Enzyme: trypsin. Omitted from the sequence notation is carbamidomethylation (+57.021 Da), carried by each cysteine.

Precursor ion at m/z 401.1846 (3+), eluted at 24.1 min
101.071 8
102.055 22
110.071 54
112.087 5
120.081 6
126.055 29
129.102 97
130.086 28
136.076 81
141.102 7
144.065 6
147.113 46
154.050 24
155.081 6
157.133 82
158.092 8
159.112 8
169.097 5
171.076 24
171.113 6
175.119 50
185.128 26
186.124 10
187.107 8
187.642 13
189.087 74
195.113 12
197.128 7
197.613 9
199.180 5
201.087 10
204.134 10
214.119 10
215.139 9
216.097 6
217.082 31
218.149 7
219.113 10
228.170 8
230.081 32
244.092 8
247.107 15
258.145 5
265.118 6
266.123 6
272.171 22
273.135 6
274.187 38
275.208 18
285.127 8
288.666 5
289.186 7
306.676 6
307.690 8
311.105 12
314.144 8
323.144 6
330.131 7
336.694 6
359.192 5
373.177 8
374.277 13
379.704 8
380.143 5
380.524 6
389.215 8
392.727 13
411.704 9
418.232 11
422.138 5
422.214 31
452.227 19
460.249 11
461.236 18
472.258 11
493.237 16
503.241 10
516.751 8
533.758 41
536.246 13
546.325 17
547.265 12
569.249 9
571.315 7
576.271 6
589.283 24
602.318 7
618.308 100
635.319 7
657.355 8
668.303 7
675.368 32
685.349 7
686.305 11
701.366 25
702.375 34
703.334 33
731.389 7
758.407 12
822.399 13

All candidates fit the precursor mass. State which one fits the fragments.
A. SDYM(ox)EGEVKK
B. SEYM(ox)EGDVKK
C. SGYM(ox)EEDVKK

B: SEYM(ox)EGDVKK.

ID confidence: 0.99
What each peak is:
129.102,y1-H2O
136.076,immonium Y
189.087,a2
147.113,y1
675.368,y6
217.082,b2
130.086,y1-NH3
102.055,immonium E
461.236,y8-CH4SO²⁺
275.208,y2
546.325,y5
493.237,y8²⁺
822.399,y7
187.642,y3²⁺
374.277,y3
758.407,y7-CH4SO
411.704,y7²⁺
657.355,y6-H2O
379.704,y7-CH4SO²⁺
380.143,b3
Likely interfering peptide: ALAEEAAK (2+, m/z 401.72): b2 185.128, y2 218.149, y3 289.186, y4 418.232, y6 618.308, y7 731.389